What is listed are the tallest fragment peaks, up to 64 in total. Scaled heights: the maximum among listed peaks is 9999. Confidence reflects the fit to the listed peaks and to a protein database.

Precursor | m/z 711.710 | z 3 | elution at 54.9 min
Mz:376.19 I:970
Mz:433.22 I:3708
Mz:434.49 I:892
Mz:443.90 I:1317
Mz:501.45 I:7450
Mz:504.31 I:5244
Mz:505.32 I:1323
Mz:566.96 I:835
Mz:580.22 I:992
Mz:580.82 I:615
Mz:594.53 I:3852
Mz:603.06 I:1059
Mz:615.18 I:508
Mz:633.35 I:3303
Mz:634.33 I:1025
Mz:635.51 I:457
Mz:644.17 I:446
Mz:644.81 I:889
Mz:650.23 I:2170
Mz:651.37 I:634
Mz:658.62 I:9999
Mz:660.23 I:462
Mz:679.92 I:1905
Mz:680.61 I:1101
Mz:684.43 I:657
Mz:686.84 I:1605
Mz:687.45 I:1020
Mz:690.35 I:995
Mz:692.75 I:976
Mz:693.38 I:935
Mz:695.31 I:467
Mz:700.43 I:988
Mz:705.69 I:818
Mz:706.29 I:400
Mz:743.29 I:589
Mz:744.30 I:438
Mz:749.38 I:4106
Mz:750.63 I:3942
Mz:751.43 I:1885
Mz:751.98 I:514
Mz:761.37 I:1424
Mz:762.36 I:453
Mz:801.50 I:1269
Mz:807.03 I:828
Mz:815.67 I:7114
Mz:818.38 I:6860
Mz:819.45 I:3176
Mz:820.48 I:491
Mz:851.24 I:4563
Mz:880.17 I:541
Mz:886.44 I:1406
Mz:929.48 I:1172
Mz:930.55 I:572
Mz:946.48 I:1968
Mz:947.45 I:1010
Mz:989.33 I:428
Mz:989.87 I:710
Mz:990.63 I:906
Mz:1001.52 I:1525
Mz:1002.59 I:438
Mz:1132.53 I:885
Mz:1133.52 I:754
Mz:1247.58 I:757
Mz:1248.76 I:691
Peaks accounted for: 376.19 y1; 433.22 y2; 504.31 y3; 633.35 y4; 761.37 y5; 818.38 y6; 946.48 y7; 1132.53 y8; 566.96 y8^2; 1247.58 y9; 692.75 y10^2; 650.23 b4; 749.38 b5; 886.44 b6; 443.90 b6^2; 1001.52 b7; 501.45 b7^2; 594.53 b8^2; 658.62 b9^2; 686.84 b10^2; 750.63 b11^2; 815.67 b12^2; 851.24 b13^2; 743.29 y5-18; 929.48 y7-17; 705.69 precursor-18^3; 505.32 y3 M+1; 634.33 y4 M+1; 651.37 b4 M+1; 762.36 y5 M+1; 819.45 y6 M+1; 930.55 y7-17 M+1; 947.45 y7 M+1; 1002.59 b7 M+1; 1133.52 y8 M+1; 1248.76 y9 M+1
Best match: [+229.1629]-GSYLVHDWQGQEAGK[+229.1629]
Confidence in the match: very strong
Also possible: none in contention
Modified residues: a TMT 6/10/11-plex tag on the N-terminus and a TMT 6/10/11-plex tag on K15 | Protein match: Large ribosomal subunit protein uL4c (rpl4, B1X507)

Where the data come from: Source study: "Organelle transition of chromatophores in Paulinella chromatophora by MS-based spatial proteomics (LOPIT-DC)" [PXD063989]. The analysed material came from Paulinella chromatophora. The sample: material: cells; channels: 10 differential centrifugation fractions plus whole cell lysate. The enzyme used for digestion was trypsin. The mass spectrometer used was Orbitrap Fusion Lumos, with CID as the fragmentation method. Fragment masses are of low resolution, good to about 0.5 m/z.